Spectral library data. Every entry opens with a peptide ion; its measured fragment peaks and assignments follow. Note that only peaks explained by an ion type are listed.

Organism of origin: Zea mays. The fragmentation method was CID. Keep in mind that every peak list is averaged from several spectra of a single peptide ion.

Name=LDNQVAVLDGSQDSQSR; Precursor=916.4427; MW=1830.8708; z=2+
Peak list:
• 413.206, 161 [int. NQVA]
• 457.198, 130 [int. DNQV]
• 471.213, 356 [b4]
• 477.234, 156 [y4]
• 542.279, 98 [a5]
• 553.255, 187 [b5-NH3]
• 570.279, 966 [b5]
• 592.260, 150 [y5]
• 613.322, 137 [a6]
• 614.334, 65 [a6 iso1]
• 624.290, 178 [b6-NH3]
• 641.317, 441 [b6]
• 720.317, 123 [y6]
• 722.375, 60 [b7-H2O]
• 723.357, 395 [b7-NH3]
• 736.349, 46 [y14-H2O++]
• 745.361, 64 [y14++]
• 802.376, 109 [y15++]
• 807.351, 132 [y7]
• 825.480, 34 [a8]
• 836.440, 114 [b8-NH3]
• 853.468, 307 [b8]
• 864.370, 554 [y8]
• 907.425, 114 [precursor-H2O++]
• 907.919, 211 [precursor-NH3++]
• 968.484, 181 [b9]
• 979.391, 640 [y9]
• 1092.476, 999 [y10]
• 1191.546, 207 [y11]
• 1262.579, 334 [y12]
• 1361.645, 106 [y13]
//
Probability: 99%

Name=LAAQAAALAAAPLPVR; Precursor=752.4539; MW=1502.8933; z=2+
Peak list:
• 367.190, 82 [b4-NH3]
• 371.234, 83 [y3]
• 427.256, 77 [a5]
• 438.232, 96 [b5-NH3]
• 455.258, 155 [b5]
• 509.262, 165 [b6-NH3]
• 564.348, 69 [y5-NH3]
• 580.300, 155 [b7-NH3]
• 581.369, 501 [y5]
• 652.405, 422 [y6]
• 693.380, 70 [b8-NH3]
• 710.415, 73 [b8]
• 723.443, 634 [y7]
• 781.447, 203 [b9]
• 794.477, 999 [y8]
• 835.453, 37 [b10-NH3]
• 907.560, 752 [y9]
• 978.594, 767 [y10]
• 1049.631, 572 [y11]
• 1120.672, 413 [y12]
• 1248.731, 90 [y13]
//
Probability: 99%

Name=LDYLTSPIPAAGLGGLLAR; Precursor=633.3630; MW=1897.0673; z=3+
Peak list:
• 229.113, 77 [b2]
• 392.174, 223 [b3]
• 498.294, 240 [y11++]
• 505.256, 94 [b4]
• 529.339, 224 [y5]
• 586.358, 999 [y6]
• 588.301, 110 [b5-H2O]
• 606.304, 101 [b5]
• 675.324, 289 [b6-H2O]
• 693.337, 184 [b6]
• 694.329, 98 [b6 iso1]
• 699.439, 143 [y7]
• 756.460, 683 [y8]
• 772.379, 137 [b7-H2O]
• 790.378, 136 [b7]
• 827.497, 434 [y9]
• 885.457, 117 [b8-H2O]
• 898.536, 362 [y10]
• 903.469, 212 [b8]
• 995.585, 664 [y11]
• 1205.716, 47 [y13]
//
Probability: 99%